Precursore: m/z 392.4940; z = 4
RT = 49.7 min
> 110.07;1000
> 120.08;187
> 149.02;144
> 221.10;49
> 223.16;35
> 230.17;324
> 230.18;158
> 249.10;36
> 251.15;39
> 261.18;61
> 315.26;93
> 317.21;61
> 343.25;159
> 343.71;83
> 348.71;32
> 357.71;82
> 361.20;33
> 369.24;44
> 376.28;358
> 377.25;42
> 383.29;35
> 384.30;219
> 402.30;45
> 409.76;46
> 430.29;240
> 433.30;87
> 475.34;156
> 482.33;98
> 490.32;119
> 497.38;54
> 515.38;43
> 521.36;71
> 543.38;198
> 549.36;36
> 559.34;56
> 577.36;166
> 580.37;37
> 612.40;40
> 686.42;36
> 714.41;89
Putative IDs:
- [TMT6plex]-IFSHLQHVK[TMT6plex]: 0.99
Precursor mass error: +1.3 ppm
Organism: Homo sapiens
Precursor neutral mass: 1565.947 Da
Order taken from the database: L5-Q6
Ion assignments: 110.07 (imm H); 120.08 (imm F); 223.16 (int. HL-CO); 230.17 (cleaved tag); 251.15 (int. HL); 315.26 (a1); 343.25 (b1); 348.71 (b4-H2O^2+); 357.71 (b4^2+); 376.28 (y1); 475.34 (y2); 490.32 (b2); 549.36 (a3); 559.34 (b3-H2O); 577.36 (b3); 612.40 (y3); 686.42 (a4); 714.41 (b4)

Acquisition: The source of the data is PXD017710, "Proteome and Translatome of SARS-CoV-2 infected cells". The sample originates from Homo sapiens. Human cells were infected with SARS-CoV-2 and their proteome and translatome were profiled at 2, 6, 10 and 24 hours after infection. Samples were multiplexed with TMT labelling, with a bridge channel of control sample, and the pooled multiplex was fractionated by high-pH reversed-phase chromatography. Recorded for this sample: run type: fraction series; material: cells; fraction: 8. Digested with trypsin. Setup: Q Exactive HF, HCD.